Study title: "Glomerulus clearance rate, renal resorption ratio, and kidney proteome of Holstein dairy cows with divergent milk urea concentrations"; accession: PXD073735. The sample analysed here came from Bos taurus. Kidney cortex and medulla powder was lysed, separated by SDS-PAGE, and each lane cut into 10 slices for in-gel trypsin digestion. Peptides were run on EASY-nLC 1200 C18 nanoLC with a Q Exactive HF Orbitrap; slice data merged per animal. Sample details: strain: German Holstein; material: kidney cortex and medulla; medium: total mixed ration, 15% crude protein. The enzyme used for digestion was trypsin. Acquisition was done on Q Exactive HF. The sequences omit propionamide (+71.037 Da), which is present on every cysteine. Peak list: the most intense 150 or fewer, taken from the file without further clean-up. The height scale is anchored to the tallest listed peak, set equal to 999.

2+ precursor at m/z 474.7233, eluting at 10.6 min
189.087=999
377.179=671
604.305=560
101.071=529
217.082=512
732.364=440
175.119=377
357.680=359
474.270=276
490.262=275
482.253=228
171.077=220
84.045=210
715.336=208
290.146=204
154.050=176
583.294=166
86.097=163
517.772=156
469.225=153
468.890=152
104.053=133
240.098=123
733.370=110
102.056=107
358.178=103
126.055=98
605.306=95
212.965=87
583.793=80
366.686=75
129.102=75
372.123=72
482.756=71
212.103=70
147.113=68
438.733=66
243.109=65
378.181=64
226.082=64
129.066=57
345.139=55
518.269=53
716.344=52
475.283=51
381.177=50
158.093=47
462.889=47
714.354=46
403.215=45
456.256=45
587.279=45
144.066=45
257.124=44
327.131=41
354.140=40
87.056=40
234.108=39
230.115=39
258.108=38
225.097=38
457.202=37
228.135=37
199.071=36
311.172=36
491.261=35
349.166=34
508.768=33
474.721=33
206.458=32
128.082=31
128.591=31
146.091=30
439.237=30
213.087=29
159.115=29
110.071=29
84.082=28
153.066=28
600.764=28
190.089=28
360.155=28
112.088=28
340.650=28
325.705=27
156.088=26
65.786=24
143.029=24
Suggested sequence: SEQNLSDR (prob. 0.99)
Mass error: +1.3 ppm; Share of listed intensity explained: 66%; Bonds covered: 6 of 7; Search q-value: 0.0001; From protein: Phytanoyl-CoA dioxygenase domain-containing protein 1 (PHYHD1, Q0IIB1); Position in protein: 248-255
Peak labels: 175.12 = y1, 290.15 = y2, 377.18 = y3, 490.26 = y4, 604.31 = y5, 732.36 = y6, 366.69 = y6++, 217.08 = b2, 345.14 = b3, 158.09 = y1-NH3, 360.16 = y3-NH3, 587.28 = y5-NH3, 714.35 = y6-H2O, 715.34 = y6-NH3, 357.68 = y6-H2O++, 199.07 = b2-H2O, 327.13 = b3-H2O, 189.09 = a2, 474.72 = parent++, 228.14 = internal NL, 230.12 = internal EQ-CO, 240.10 = internal EQ-H2O, 243.11 = internal QN, 258.11 = internal EQ, 84.05 = immonium E-H2O, 86.10 = immonium L/I, 87.06 = immonium N, 101.07 = immonium Q, 102.06 = immonium E, 112.09 = immonium R-NH3, 190.09 = a2 isotope, 358.18 = y6-H2O++ isotope, 378.18 = y3 isotope, 491.26 = y4 isotope, 605.31 = y5 isotope, 716.34 = y6-NH3 isotope, 733.37 = y6 isotope